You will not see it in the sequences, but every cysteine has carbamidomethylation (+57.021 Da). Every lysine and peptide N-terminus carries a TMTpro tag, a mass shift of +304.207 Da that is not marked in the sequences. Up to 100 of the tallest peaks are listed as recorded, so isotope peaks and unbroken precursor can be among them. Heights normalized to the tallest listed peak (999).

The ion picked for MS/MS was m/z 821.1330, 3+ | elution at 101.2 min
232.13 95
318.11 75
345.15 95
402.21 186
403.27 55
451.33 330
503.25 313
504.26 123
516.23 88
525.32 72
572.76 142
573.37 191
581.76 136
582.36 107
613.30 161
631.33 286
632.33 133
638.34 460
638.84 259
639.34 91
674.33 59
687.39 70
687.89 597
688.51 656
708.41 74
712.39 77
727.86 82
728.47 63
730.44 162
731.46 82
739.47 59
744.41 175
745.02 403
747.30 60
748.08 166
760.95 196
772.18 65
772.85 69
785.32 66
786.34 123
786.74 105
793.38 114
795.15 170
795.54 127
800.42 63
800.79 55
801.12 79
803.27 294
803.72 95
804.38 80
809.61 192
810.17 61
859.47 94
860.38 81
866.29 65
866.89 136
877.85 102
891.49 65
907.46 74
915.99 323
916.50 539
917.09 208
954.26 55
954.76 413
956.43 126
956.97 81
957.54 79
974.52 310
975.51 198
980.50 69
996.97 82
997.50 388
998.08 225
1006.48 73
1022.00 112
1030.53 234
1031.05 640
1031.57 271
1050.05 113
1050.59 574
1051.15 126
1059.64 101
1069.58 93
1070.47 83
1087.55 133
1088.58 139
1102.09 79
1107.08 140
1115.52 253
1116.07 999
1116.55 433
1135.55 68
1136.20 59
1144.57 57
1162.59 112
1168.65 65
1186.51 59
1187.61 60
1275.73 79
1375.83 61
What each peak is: 232.13 [y2], 345.15 [y3], 402.21 [y4], 503.25 [y5], 631.33 [y6], 730.44 [y7], 859.47 [y8], 974.52 [y9], 1087.55 [y10], 1186.51 [y11], 786.34 [y15++], 891.49 [b6], 1162.59 [b9], 1275.73 [b10], 638.34 [b10++], 687.89 [b11++], 744.41 [b12++], 866.89 [b14++], 916.50 [b15++], 1031.05 [b17++], 1116.07 [b19++], 613.30 [y6-H2O], 712.39 [y7-H2O], 956.43 [y9-H2O], 1168.65 [y11-H2O], 1031.57 [b8-H2O], 1050.05 [b18-H2O++], 403.27 [y4 13C], 504.26 [y5 13C], 632.33 [y6 13C], 731.46 [y7 13C], 975.51 [y9 13C]
Call: EITAATGTLLVLDEVQTGIGR
Probability correct: 0.99
Mods: only the fixed ones | Elemental formula: C101[13C]7H186N26[15N]2O36 | Theoretical neutral mass: 2460.3760 Da | Explained intensity: 41% | Cleavages seen: 12 of 20 | Organism: Streptomyces formicae

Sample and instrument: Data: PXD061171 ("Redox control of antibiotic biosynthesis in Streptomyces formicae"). Sample source (organism): Streptomyces formicae. Protein cleavage by trypsin. Instrument: Orbitrap Eclipse, CID. Fragment masses are of low resolution, good to about 0.5 m/z.